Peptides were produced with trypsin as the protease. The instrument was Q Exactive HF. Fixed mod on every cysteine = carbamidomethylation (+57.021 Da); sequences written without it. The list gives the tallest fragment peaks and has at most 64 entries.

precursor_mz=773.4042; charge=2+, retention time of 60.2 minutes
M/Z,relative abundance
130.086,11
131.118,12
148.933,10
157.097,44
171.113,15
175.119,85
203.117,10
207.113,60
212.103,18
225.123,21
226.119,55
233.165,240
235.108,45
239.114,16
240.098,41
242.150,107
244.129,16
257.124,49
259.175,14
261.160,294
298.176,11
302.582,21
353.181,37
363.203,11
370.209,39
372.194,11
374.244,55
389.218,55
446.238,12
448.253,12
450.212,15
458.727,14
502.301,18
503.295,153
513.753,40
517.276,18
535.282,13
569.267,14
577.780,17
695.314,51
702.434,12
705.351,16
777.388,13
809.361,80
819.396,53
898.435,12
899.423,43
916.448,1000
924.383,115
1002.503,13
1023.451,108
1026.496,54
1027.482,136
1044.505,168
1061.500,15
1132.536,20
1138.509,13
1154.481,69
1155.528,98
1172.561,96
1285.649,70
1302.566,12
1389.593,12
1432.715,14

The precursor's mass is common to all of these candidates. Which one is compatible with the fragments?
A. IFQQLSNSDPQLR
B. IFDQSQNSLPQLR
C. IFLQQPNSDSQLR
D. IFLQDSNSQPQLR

C, that is, IFLQQPNSDSQLR. Number of matched b and y ions: 8 for A, 4 for B, 14 for C and 8 for D.

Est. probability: 99%
Peak assignments:
- 175.119: y_1
- 212.103: internal-PN
- 226.119: internal-QP
- 233.165: a_2
- 242.150: internal-LQ
- 257.124: internal-QQ
- 261.160: b_2
- 353.181: y_6++
- 370.209: internal-LQQ
- 374.244: b_3
- 389.218: internal-FLQ
- 450.212: y_8-NH3++
- 458.727: y_8++
- 502.301: b_4
- 503.295: y_4
- 513.753: y_9-H2O++
- 517.276: internal-FLQQ
- 577.780: y_10-H2O++
- 705.351: y_6
- 819.396: y_7
- 898.435: y_8-H2O
- 899.423: y_8-NH3
- 916.448: y_8
- 1026.496: b_9-NH3
- 1027.482: y_9-NH3
- 1044.505: y_9
- 1155.528: y_10-NH3
- 1172.561: y_10
- 1285.649: y_11
- 1432.715: y_12